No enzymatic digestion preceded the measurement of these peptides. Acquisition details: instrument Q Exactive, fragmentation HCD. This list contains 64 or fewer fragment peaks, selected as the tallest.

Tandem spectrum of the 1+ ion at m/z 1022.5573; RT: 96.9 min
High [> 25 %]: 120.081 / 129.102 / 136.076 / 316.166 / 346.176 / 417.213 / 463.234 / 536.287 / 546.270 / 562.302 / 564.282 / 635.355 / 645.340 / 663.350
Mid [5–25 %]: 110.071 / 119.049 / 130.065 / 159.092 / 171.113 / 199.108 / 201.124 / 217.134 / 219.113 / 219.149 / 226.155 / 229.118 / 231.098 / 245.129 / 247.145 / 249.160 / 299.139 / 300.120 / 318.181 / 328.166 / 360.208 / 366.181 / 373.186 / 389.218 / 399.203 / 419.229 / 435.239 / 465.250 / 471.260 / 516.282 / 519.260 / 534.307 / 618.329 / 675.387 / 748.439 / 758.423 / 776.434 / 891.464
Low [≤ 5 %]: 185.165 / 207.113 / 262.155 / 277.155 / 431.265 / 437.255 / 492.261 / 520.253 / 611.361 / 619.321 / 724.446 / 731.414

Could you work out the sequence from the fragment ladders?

The precursor's neutral mass is 1021.550 Da, given m/z 1022.5573 and charge 1+.

b ions: N-terminus first, starting mass one proton (1.007):
b2 199.108: +198.101 = a gap that could be P + T
b3 346.176: +147.068 = F
b4 417.213: +71.037 = A
b5 564.282: +147.069 = F
b6 663.350: +99.068 = V
b7 776.434: +113.084 = L/I
b8 891.464: +115.030 = D
Spacing between the final b ion and MH+ minus water: 113.08 = L/I

Sequence with mass gaps: (198.101 Da)FAFVLDL. Read L as L or I.

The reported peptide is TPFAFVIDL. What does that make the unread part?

TP accounts for the 198.101 gap (calc. 198.100).
Its calculated mass is 1021.548 Da, and the precursor gives 1021.550.

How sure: confident
Labelled peaks: b(5) (564.282), b(6) (663.350), b(4) (417.213), imm(F) (120.081), internal-PFA (316.166), b(6)-H2O (645.340), b(5)-H2O (546.270), a(6) (635.355), internal-PFAF (463.234), a(5) (536.287), b(3) (346.176), internal-PFAFV (562.302), internal-PF (245.129), a(3) (318.181), b(8) (891.464), a(2) (171.113), internal-FA (219.113), internal-PF-CO (217.134), b(7) (776.434), b(2) (199.108), internal-FAF (366.181), internal-FV (247.145), a(4) (389.218), b(4)-H2O (399.203), b(7)-H2O (758.423), internal-PFAFVI (675.387), y(2)-H2O (229.118), a(7) (748.439), internal-FAFV (465.250), internal-FV-CO (219.149), internal-AFVI (431.265)